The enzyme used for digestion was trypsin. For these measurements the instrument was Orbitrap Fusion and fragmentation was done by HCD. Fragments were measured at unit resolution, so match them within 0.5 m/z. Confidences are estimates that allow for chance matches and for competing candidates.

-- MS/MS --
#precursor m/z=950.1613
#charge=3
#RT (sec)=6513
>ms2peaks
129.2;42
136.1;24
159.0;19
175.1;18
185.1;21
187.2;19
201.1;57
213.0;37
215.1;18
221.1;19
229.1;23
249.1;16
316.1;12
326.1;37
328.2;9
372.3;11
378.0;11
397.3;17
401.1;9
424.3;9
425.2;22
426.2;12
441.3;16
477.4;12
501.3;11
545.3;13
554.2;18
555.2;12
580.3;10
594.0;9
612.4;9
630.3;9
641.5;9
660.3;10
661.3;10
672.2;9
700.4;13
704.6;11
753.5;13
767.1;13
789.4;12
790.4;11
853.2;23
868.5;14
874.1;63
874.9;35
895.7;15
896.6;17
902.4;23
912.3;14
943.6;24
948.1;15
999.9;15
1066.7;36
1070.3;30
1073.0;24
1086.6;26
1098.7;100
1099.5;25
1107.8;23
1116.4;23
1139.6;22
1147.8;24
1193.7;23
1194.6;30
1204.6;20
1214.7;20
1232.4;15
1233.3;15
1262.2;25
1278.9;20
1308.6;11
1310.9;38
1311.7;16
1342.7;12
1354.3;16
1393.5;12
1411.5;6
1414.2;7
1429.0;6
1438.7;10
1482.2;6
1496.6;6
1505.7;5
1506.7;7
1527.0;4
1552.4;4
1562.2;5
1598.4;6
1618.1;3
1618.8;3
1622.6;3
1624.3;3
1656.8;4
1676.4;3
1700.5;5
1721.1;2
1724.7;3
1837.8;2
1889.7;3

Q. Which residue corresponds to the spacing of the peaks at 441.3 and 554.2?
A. The two peaks differ by 112.9; this matches leucine or isoleucine (L/I), residue mass 113.1.

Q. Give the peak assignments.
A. 136.1 [imm. Y], 175.1 [y1], 201.1 [a2], 229.1 [b2], 326.1 [b3], 441.3 [b4], 545.3 [y4], 554.2 [b5], 660.3 [y5], 789.4 [y6], 874.1 [y22^3+], 902.4 [y7], 943.6 [y16^2+], 1086.6 [y9], 1098.7 [y18^2+], 1204.6 [y20^2+], 1214.7 [y10], 1262.2 [y21^2+], 1310.9 [y22^2+]

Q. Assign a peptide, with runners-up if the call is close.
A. DLPDLVYM(ox)TEAEKIQAIIEDIKER, probability 0.95